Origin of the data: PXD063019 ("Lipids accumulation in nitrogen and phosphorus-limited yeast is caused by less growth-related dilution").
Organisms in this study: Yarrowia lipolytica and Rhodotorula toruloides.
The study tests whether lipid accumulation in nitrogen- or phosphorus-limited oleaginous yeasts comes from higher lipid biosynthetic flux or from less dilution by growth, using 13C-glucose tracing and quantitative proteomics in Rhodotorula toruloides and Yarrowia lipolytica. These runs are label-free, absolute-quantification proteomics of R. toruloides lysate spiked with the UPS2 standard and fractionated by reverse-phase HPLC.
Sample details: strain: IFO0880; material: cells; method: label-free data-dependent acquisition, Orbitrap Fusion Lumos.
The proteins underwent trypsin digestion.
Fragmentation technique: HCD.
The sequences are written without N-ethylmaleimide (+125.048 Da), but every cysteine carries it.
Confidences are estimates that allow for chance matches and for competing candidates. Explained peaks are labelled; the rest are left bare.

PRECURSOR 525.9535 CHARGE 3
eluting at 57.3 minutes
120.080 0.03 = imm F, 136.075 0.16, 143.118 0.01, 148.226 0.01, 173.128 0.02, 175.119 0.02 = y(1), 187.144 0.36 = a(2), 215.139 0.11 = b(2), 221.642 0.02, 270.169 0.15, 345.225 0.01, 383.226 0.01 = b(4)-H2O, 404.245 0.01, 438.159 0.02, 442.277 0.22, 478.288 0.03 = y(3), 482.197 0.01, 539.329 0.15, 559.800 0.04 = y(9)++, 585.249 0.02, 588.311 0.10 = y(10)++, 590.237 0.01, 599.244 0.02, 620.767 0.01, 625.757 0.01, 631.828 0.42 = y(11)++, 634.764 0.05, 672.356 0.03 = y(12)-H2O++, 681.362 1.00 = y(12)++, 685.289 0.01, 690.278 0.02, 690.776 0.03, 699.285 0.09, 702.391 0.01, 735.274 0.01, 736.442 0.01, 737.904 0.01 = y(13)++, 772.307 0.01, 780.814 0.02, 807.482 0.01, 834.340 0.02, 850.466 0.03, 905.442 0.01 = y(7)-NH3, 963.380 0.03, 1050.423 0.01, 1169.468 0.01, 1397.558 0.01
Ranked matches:
#1 TIVSGPVSLEDRFR (prob. 99%)
Mods: none; Error: -1.9 ppm; Cleavages seen: 7 of 13; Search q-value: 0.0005